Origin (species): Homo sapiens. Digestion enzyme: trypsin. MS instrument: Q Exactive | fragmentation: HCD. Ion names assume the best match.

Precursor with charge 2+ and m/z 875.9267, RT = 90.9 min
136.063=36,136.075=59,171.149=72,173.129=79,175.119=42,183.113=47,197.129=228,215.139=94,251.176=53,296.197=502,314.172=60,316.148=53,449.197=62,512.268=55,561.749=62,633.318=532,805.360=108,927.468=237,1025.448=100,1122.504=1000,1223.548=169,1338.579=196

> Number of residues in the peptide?
Its length is 16 residues.

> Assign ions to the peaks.
m/z 175.119: y1
m/z 449.197: y3
m/z 633.318: y5
m/z 805.360: y7
m/z 1025.448: y9
m/z 1122.504: y10
m/z 561.749: y10(2+)
m/z 1223.548: y11
m/z 1338.579: y12
m/z 215.139: b2
m/z 197.129: b2-H2O
m/z 296.197: b3-H2O
m/z 314.172: internal VVD
m/z 316.148: internal VDT
m/z 136.075: immonium Y

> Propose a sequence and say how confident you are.
LTVVDTPGYGDAINC(+57.02)R - 99%

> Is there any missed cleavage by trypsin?
Zero.